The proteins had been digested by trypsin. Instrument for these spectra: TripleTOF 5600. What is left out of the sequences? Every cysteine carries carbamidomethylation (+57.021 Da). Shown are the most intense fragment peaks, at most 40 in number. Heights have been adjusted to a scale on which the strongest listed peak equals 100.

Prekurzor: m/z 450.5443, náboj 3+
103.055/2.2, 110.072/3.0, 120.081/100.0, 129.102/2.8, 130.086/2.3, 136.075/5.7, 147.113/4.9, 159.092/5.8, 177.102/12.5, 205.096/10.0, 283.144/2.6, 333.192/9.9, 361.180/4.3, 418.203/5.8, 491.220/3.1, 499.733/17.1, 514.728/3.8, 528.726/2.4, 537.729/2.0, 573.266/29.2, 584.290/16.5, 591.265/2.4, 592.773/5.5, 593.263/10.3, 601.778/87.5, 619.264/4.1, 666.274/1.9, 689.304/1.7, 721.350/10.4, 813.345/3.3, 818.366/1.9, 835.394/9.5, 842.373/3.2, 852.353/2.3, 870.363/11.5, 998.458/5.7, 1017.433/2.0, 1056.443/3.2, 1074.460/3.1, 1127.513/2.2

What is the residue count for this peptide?
The peptide has 11 residues.

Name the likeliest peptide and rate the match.
FGFYNHGGHWK
How sure: 99%

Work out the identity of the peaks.
120.081: imm F, 601.778: y_10++, 573.266: y_9++, 499.733: y_8++, 584.290: y_5+, 177.102: a_2+, 721.350: y_6+, 205.096: b_2+, 333.192: y_2+, 835.394: y_7+, 418.203: y_7++, 159.092: imm W, 136.075: imm Y, 998.458: y_8+, 147.113: y_1+, 361.180: y_6++, 491.220: y_8-NH3++, 110.072: imm H, 129.102: y_1-H2O+, 130.086: y_1-NH3+, 1017.433: b_9+, 818.366: y_7-NH3+

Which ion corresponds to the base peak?
m/z: 120.081 | Ion: imm F | Description: the immonium ion of phenylalanine

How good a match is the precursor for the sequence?
The calculated m/z is 450.5440, so the error is +0.7 ppm.